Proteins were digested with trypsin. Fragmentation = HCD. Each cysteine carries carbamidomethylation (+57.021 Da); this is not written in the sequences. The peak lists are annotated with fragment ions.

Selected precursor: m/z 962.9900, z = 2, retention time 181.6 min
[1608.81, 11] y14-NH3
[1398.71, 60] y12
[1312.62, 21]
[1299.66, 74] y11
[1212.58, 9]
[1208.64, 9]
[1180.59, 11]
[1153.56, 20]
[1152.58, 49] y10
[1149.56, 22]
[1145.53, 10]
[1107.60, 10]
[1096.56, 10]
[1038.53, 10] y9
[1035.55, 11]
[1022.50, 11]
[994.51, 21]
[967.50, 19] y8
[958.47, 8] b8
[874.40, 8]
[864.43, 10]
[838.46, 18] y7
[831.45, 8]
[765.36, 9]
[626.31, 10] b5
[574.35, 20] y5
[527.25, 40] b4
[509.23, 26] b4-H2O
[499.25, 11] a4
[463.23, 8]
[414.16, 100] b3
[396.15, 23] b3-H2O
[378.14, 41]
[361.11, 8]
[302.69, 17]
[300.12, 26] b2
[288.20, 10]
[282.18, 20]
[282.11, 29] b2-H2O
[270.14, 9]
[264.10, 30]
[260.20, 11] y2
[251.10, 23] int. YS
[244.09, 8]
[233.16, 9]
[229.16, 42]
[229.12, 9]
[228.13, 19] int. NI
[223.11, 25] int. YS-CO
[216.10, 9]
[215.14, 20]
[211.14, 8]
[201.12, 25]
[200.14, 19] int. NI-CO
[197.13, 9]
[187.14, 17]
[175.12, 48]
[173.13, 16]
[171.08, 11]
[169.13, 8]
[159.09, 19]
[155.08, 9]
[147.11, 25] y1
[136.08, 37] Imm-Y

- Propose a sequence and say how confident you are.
  [Acetyl]-EQNIVFNAETYSNLIK
P(correct): 0.99

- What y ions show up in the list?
  y1, y2, y5, y7, y8, y9, y10, y11 and y12.

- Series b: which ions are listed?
  b2, b3, b4, b5 and b8.

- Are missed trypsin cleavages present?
  No missed sites.

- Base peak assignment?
  That peak, m/z 414.16, is b3: the first 3 residues (EQN), charge 1+.